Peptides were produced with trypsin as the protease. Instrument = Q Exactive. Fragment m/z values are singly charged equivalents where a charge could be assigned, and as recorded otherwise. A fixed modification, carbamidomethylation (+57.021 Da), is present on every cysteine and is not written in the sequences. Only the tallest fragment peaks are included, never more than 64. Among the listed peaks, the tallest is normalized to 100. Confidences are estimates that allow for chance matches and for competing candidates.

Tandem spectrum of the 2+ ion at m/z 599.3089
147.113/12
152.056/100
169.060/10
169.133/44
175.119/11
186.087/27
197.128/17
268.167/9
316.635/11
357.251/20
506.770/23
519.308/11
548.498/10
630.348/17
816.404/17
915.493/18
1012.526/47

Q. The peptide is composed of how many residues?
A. A total of 12 residues.

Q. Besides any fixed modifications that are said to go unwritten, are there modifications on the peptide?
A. No, there is none to report.

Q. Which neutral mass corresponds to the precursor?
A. With 1.00728 as the proton mass, (m/z − 1.00728) × 2 = 1196.603 Da.

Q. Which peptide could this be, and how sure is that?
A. GQPVADTGDPIK (secure, 99%)

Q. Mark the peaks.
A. {"y10": 1012.526, "int PV-CO": 169.133, "b2": 186.087, "y10++": 506.770, "y3": 357.251, "y9": 915.493, "y8": 816.404, "y6": 630.348, "int PV": 197.128, "y1": 147.113, "b2-NH3": 169.060, "int PVA": 268.167}